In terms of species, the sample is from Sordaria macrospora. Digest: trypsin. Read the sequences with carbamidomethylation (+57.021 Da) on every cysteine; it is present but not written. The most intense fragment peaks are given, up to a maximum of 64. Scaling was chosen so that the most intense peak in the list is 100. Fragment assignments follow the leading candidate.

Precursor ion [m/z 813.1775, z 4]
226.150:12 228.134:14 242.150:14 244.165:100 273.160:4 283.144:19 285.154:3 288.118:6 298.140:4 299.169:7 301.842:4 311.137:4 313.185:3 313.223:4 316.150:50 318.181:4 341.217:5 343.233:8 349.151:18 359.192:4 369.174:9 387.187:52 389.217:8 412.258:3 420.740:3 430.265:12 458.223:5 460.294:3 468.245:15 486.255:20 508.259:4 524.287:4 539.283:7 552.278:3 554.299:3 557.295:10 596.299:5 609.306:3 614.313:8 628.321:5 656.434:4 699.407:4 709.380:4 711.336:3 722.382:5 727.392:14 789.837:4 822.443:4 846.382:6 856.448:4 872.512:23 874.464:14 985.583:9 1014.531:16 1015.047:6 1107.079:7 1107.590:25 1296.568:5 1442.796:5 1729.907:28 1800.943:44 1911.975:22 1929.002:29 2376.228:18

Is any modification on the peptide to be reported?
No.

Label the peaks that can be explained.
internal QV (228.134), internal AVA (242.150), y2 (244.165), internal FY-CO (283.144), internal GQV (285.154), internal SAE (288.118), b3-H2O (298.140), internal VQA (299.169), internal FY (311.137), b3 (316.150), internal GLF (318.181), internal VAVA (341.217), y3 (343.233), internal YGQ (349.151), a4 (359.192), b4-H2O (369.174), b4 (387.187), internal AGLF (389.217), y4-H2O (412.258), y4 (430.265), internal DVDK (458.223), b5-H2O (468.245), b5 (486.255), b6-H2O (539.283), b6 (557.295), b7-H2O (596.299), b7 (614.313), y6 (656.434), b8-H2O (709.380), b8 (727.392), b9-H2O (856.448), y8 (872.512), b9 (874.464), y9 (985.583), y19^2 (1014.531), y21^2 (1107.079), y13 (1442.796), y16 (1729.907), y17 (1800.943), y18-NH3 (1911.975), y18 (1929.002), y22 (2376.228)

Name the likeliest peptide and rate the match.
SEVAVAGLFYGQVQASAEDVDKLSELLSVPK, 99%

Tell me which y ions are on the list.
y2, y3, y4, y6, y8, y9, y13, y16, y17, y18, y19, y21 and y22.

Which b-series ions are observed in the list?
b3, b4, b5, b6, b7, b8 and b9.

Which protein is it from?
Cyanate hydratase (cyn1, A0A8S9A359), residues 46 to 76.